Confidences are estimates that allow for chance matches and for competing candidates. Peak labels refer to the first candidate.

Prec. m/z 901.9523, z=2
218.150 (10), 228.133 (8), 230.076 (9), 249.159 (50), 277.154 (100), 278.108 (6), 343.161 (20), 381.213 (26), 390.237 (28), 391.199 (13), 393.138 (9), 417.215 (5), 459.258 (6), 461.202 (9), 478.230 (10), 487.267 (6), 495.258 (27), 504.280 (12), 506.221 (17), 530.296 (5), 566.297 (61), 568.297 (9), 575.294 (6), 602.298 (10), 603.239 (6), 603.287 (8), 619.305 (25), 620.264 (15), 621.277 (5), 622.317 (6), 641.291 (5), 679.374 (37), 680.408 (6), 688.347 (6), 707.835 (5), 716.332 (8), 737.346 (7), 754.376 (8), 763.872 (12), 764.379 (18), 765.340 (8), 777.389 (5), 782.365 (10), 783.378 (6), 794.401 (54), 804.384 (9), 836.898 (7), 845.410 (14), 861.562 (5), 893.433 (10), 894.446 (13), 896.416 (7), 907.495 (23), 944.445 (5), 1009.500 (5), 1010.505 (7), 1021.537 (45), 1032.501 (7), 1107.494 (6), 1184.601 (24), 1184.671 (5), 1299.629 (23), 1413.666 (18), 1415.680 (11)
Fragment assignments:
ion	m/z
b2	277.154
y5	566.297
y7	794.401
a2	249.159
y9	1021.537
y6	679.374
b3	390.237
y4	495.258
y3	381.213
b5	619.305
y10	1184.601
y11	1299.629
y8	907.495
internal IND	343.161
y13^2 13C	764.379
y12	1413.666
y14^2	845.410
internal YIN	391.199
b4	504.280
y13^2	763.872
parent-NH3^2	893.433
y2	218.150
y4-NH3	478.230
b6	782.365
internal ND	230.076
internal NDY	393.138
b6-NH3	765.340
internal IN	228.133
a6	754.376
b7	896.416
y14-NH3^2	836.898
b9-NH3	1107.494
y7-NH3	777.389
b8	1009.500
Assignment: LYINDYNLDIANYAK, 99%
PTMs: none
Formula: C83H123N19O26
Share of listed intensity explained: 77%
Species: Chaetomium globosum
Precursor neutral mass: 1801.890 Da

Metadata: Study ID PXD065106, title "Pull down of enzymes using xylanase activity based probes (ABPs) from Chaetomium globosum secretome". Biological source: Chaetomium globosum. Recorded for this sample: material: secretome; medium: Mandels medium with 10 g/L arabinoxylan; extract: streptavidin bead pull-down, tryptic digest. Digest: trypsin. Source instrument: timsTOF HT.